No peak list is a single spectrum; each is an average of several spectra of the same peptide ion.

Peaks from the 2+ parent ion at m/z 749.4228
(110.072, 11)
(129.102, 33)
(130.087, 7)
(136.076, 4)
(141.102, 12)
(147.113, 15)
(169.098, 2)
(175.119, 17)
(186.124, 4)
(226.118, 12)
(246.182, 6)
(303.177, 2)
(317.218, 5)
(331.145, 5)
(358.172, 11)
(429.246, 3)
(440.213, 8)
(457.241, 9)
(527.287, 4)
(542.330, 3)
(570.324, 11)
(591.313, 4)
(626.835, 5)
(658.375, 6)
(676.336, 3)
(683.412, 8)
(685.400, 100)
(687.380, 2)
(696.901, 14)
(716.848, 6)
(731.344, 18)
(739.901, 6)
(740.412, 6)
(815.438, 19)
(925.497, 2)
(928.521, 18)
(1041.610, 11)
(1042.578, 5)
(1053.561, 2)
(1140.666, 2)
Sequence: (cam)-KGDVIIGANQQAVK, probability 0.70; or K(cam)GDVIIGANQQAVK, probability 0.15; or KGD(cam)VIIGANQQAVK, probability 0.10
The doubt is over which residue is modified.
Species: Escherichia coli
Interpreted peaks (best match): 129.102 [y1-H2O] | 130.087 [y1-NH3] | 147.113 [y1] | 186.124 [b1] | 226.118 [b2-NH3] | 246.182 [y2] | 317.218 [y3] | 358.172 [b3] | 429.246 [a4] | 440.213 [b4-NH3] | 457.241 [b4] | 527.287 [b10²⁺] | 542.330 [a5] | 570.324 [b5] | 591.313 [b11²⁺] | 626.835 [b12²⁺] | 683.412 [b6] | 687.380 [y6] | 815.438 [y8] | 925.497 [b9] | 928.521 [y9] | 1041.610 [y10] | 1053.561 [b10] | 1140.666 [y11]

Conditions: Organism: Escherichia coli. The peptide ions were fragmented by HCD.